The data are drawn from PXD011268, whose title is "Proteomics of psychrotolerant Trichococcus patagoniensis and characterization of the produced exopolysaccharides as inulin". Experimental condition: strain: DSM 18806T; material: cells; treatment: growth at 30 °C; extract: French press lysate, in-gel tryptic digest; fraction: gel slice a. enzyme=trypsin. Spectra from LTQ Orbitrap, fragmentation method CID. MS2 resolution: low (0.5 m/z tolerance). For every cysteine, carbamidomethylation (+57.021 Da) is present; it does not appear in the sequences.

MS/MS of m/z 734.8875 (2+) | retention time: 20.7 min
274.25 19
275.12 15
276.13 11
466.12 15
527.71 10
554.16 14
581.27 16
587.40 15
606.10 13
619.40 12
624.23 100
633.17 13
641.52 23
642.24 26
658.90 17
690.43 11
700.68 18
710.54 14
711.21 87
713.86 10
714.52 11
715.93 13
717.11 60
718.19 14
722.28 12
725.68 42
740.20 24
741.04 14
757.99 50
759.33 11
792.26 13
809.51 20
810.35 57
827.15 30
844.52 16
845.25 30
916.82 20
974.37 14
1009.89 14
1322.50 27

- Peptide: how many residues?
  15 amino acid residues.

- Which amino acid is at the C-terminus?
  K, lysine.

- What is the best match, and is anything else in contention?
  ADSGNTLVSPPPSVK (99%)

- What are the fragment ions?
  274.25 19 unassigned
275.12 15 unassigned
276.13 11 unassigned
466.12 15 unassigned
527.71 10 unassigned
554.16 14 unassigned
581.27 16 unassigned
587.40 15 unassigned
606.10 13 unassigned
619.40 12 unassigned
624.23 100 y6
633.17 13 unassigned
641.52 23 unassigned
642.24 26 y13(2+) or b7-NH3
658.90 17 unassigned
690.43 11 unassigned
700.68 18 unassigned
710.54 14 unassigned
711.21 87 y7
713.86 10 unassigned
714.52 11 unassigned
715.93 13 unassigned
717.11 60 unassigned
718.19 14 unassigned
722.28 12 unassigned
725.68 42 precursor-H2O(2+)
740.20 24 b8-H2O
741.04 14 b8-H2O isotope
757.99 50 unassigned
759.33 11 unassigned
792.26 13 y8-H2O
809.51 20 unassigned
810.35 57 y8
827.15 30 unassigned
844.52 16 unassigned
845.25 30 b9
916.82 20 unassigned
974.37 14 unassigned
1009.89 14 unassigned
1322.50 27 b14